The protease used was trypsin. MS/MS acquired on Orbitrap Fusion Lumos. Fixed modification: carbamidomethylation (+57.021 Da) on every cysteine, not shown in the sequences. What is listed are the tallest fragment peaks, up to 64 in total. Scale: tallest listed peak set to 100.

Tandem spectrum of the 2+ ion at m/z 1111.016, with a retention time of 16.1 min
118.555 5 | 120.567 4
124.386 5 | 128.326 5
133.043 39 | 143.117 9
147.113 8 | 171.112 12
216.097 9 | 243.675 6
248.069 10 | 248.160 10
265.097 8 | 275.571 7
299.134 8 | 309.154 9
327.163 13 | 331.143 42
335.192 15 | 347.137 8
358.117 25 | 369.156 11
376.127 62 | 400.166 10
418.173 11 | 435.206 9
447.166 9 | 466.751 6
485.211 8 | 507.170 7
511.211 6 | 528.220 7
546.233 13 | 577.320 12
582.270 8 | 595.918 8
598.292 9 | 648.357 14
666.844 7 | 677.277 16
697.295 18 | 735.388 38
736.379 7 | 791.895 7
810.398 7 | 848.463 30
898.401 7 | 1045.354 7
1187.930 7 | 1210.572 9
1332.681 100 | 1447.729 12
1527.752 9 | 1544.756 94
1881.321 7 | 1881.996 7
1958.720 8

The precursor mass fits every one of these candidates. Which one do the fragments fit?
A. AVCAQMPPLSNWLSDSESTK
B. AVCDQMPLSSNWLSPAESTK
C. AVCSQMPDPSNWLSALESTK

Candidate C: AVCSQMPDPSNWLSALESTK.

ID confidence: near certain
Explained peaks: 147.113 -> y1+, 248.160 -> y2+, 335.192 -> y3+, 577.320 -> y5+, 648.357 -> y6+, 735.388 -> y7+, 848.463 -> y8+, 1332.681 -> y12+, 666.844 -> y12++, 1544.756 -> y14+, 171.112 -> b2+, 331.143 -> b3+, 418.173 -> b4+, 546.233 -> b5+, 677.277 -> b6+, 1527.752 -> y14-NH3+, 400.166 -> b4-H2O+, 528.220 -> b5-H2O+, 143.117 -> a2+, 216.097 -> int SQ, 248.069 -> int CS, 299.134 -> int PSN, 347.137 -> int VCS, 358.117 -> int CSQ-H2O, 376.127 -> int CSQ, 485.211 -> int PSNW, 507.170 -> int CSQM, 511.211 -> int PDPSN, 697.295 -> int PDPSNW, 133.043 -> imm(C(cam))